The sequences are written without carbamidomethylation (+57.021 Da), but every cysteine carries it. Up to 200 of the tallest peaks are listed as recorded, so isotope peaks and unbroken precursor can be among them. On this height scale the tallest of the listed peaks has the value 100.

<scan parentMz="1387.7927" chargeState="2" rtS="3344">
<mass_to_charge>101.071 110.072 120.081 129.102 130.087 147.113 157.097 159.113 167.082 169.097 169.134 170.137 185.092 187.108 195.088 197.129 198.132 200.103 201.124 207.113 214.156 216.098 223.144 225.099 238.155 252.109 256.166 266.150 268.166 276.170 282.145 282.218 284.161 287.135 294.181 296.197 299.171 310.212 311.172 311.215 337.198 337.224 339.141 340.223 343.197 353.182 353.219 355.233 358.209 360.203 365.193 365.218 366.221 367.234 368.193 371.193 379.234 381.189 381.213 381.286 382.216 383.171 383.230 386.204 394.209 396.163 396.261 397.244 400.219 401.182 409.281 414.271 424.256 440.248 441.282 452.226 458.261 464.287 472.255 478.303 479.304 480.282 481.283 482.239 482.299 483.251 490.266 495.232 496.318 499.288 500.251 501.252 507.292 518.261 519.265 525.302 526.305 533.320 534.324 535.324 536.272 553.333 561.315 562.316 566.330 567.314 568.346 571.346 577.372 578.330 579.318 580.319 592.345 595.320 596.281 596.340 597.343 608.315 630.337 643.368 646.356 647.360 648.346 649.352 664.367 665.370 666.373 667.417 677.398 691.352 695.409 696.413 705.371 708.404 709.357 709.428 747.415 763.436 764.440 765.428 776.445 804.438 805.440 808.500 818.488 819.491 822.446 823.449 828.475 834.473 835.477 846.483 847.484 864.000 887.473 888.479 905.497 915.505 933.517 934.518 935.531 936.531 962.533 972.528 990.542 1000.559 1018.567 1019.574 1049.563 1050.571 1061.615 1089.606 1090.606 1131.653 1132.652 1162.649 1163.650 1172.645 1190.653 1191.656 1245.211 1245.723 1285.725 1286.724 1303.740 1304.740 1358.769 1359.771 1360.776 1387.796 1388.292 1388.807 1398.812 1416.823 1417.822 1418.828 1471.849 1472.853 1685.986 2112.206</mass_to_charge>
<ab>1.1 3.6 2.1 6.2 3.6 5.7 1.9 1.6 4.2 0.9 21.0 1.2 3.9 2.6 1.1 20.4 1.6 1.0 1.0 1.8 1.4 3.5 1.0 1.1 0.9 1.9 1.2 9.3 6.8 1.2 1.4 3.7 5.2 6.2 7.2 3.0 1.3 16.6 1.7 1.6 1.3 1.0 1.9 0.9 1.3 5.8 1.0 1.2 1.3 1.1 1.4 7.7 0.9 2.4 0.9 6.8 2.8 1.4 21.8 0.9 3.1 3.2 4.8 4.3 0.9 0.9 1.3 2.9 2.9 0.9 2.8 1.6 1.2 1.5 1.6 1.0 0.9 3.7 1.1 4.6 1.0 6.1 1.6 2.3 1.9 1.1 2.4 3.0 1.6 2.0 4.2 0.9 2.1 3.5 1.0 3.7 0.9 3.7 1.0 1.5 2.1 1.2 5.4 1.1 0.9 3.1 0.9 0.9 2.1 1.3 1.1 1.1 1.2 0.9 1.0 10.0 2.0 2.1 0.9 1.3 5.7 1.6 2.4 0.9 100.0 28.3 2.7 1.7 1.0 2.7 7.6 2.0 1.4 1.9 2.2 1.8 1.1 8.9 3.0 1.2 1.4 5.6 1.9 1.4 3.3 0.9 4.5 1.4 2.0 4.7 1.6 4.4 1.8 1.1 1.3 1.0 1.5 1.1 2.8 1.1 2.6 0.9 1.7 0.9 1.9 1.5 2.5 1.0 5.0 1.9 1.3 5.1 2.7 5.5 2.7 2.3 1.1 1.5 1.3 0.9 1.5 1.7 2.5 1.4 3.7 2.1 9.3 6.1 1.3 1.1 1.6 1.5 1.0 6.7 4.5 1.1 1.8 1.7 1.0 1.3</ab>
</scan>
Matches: {"VSVPVIGGHSGVTIIPVISQAVPSVSFK": "secure"}
Bond coverage: 23 of 27
Ions assigned: 147.113 = y1; 294.181 = y2; 381.213 = y3; 480.282 = y4; 567.314 = y5; 664.367 = y6; 763.436 = y7; 834.473 = y8; 962.533 = y9; 1049.563 = y10; 1162.649 = y11; 1358.769 = y13; 1471.849 = y14; 1685.986 = y16; 1245.211 = y25++; 187.108 = b2; 383.230 = b4; 482.299 = b5; 709.428 = b8; 846.483 = b9; 933.517 = b10; 990.542 = b11; 1089.606 = b12; 1190.653 = b13; 1303.740 = b14; 1416.823 = b15; 129.102 = y1-H2O; 130.087 = y1-NH3; 276.170 = y2-H2O; 646.356 = y6-H2O; 169.097 = b2-H2O; 268.166 = b3-H2O; 365.218 = b4-H2O; 464.287 = b5-H2O; 577.372 = b6-H2O; 828.475 = b9-H2O; 915.505 = b10-H2O; 972.528 = b11-H2O; 1172.645 = b13-H2O; 1285.725 = b14-H2O; 643.368 = b14-H2O++; 1398.812 = b15-H2O; 159.113 = a2; 355.233 = a4; 818.488 = a9; 1061.615 = a12; 1387.796 = prec++; 157.097 = internal GV; 167.082 = internal PS-H2O; 169.134 = internal VP-CO; 185.092 = internal PS; 195.088 = internal GH; 197.129 = internal VP; 200.103 = internal QA; 201.124 = internal VT; 216.098 = internal SQ; 225.099 = internal HS; 252.109 = internal GGH; 266.150 = internal SVP-H2O; 284.161 = internal SVP; 287.135 = internal SQA; 296.197 = internal VPV; 299.171 = internal QAV; 310.212 = internal PVI; 339.141 = internal GGHS; 365.193 = internal IGGH; 367.234 = internal PVIG; 371.193 = internal PSVS; 381.189 = internal HSGV; 386.204 = internal SQAV; 397.244 = internal PVIS; 400.219 = internal ISQA; 409.281 = internal VPVI; 424.256 = internal PVIGG; 518.261 = internal PSVSF; 525.302 = internal PVISQ; 561.315 = internal PVIGGH; 596.340 = internal PVISQA; 101.071 = imm. Q; 110.072 = imm. H; 120.081 = imm. F; 170.137 = internal VP-CO isotope; 198.132 = internal VP isotope; 311.215 = internal PVI isotope; 366.221 = b4-H2O isotope; 382.216 = y3 isotope; 481.283 = y4 isotope; 519.265 = internal PSVSF isotope; 526.305 = internal PVISQ isotope; 562.316 = internal PVIGGH isotope; 597.343 = internal PVISQA isotope; 647.360 = y6-H2O isotope; 665.370 = y6 isotope; 666.373 = y6 2nd isotope; 764.440 = y7 isotope; 819.491 = a9 isotope; 835.477 = y8 isotope; 847.484 = b9 isotope; 934.518 = b10 isotope; 1050.571 = y10 isotope; 1090.606 = b12 isotope; 1163.650 = y11 isotope; 1191.656 = b13 isotope; 1245.723 = y25++ isotope; 1286.724 = b14-H2O isotope; 1304.740 = b14 isotope; 1359.771 = y13 isotope; 1360.776 = y13 2nd isotope; 1388.292 = prec++ isotope; 1417.822 = b15 isotope; 1418.828 = b15 2nd isotope; 1472.853 = y14 isotope

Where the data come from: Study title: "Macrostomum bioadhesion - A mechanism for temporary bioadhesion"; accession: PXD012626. The origin of the sample is Macrostomum lignano. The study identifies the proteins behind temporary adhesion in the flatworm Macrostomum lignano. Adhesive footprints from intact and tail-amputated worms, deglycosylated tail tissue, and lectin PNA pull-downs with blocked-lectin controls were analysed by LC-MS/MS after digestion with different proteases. Conditions of this sample: strain: DV1. Proteins were digested with trypsin. Measured on Q Exactive (HCD).